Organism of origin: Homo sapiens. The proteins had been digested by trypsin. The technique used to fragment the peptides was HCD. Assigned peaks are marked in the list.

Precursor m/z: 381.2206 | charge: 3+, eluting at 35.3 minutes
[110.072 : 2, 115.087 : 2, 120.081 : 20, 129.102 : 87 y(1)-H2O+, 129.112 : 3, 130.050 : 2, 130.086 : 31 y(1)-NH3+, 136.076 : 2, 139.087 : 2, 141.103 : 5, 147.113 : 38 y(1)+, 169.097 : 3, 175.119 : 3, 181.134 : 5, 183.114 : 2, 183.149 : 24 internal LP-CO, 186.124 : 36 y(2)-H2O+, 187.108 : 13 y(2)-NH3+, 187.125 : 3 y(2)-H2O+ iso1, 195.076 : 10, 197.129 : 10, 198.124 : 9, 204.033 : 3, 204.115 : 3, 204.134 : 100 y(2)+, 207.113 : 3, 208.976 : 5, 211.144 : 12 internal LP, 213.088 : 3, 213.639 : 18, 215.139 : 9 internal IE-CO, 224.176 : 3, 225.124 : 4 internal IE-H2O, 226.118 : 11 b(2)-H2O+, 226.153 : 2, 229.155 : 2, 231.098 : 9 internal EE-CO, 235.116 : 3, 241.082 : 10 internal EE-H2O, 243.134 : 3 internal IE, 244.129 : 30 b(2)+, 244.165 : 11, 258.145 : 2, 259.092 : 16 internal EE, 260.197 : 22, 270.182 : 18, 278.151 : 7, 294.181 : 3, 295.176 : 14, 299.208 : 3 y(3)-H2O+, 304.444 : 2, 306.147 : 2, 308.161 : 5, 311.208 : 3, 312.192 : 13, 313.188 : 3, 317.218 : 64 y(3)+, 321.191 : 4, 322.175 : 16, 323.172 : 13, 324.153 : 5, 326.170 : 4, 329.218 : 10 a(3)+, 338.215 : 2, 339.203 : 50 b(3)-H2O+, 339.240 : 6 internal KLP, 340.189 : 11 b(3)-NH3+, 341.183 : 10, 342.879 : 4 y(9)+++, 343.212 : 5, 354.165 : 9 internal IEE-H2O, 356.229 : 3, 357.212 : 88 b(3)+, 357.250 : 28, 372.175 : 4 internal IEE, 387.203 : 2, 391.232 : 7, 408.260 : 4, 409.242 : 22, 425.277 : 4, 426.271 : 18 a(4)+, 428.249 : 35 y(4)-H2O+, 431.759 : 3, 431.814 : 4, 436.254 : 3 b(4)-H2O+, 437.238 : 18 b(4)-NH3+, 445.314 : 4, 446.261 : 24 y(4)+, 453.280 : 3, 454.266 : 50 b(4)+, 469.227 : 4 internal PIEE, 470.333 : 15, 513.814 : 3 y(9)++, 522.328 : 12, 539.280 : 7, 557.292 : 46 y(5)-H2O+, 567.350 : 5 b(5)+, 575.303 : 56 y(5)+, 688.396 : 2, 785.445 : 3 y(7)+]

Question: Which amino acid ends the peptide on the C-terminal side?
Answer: Lysine, written K.

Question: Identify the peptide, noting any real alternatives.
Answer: N[Deamidated]KLPIEELGK
Probability correct: 99%